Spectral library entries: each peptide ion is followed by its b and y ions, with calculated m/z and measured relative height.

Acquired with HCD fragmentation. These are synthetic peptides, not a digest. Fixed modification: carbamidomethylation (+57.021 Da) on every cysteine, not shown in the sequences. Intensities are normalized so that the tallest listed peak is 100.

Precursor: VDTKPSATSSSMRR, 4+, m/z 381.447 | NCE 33
175.119 : 10.0 y1
215.103 : 2.0 b2
360.514 : 3.0 y10 3+
362.182 : 2.0 y6 2+
403.212 : 1.0 y11 3+
412.706 : 3.0 y7 2+
448.224 : 6.0 y8 2+
475.237 : 1.0 y13 3+
491.740 : 15.0 y9 2+
531.259 : 15.0 b11 2+
540.267 : 100.0 y10 2+
604.314 : 4.0 y11 2+
723.357 : 2.0 y6
824.404 : 1.0 y7
895.441 : 1.0 y8
982.473 : 2.0 y9

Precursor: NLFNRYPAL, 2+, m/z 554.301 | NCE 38
132.102 : 8.0 y1
203.139 : 3.0 y2
228.134 : 18.0 b2
300.192 : 24.0 y3
323.177 : 1.0 b5 2+
375.203 : 9.0 b3
463.255 : 6.0 y4
619.356 : 8.0 y5
645.347 : 22.0 b5
733.399 : 42.0 y6
808.410 : 9.0 b6
880.468 : 100.0 y7
976.500 : 4.0 b8
993.552 : 3.0 y8

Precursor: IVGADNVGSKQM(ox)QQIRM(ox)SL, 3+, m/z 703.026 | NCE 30
132.102 : 4.0 y1
213.160 : 49.0 b2
219.134 : 2.0 y2
270.181 : 21.0 b3
341.218 : 3.0 b4
366.169 : 2.0 y3
456.245 : 3.0 b5
522.270 : 18.0 y4
570.288 : 2.0 b6
635.354 : 8.0 y5
647.834 : 4.0 y10 2+
669.357 : 4.0 b7
691.350 : 5.0 y11 2+
719.861 : 46.0 y12 2+
763.413 : 7.0 y6
769.395 : 11.0 y13 2+
826.416 : 14.0 y14 2+
891.472 : 8.0 y7
919.448 : 7.0 y16 2+
947.959 : 100.0 y17 2+
988.488 : 2.0 b18 2+
997.493 : 16.0 y18 2+
1038.507 : 6.0 y8
1166.566 : 6.0 y9
1438.714 : 4.0 y12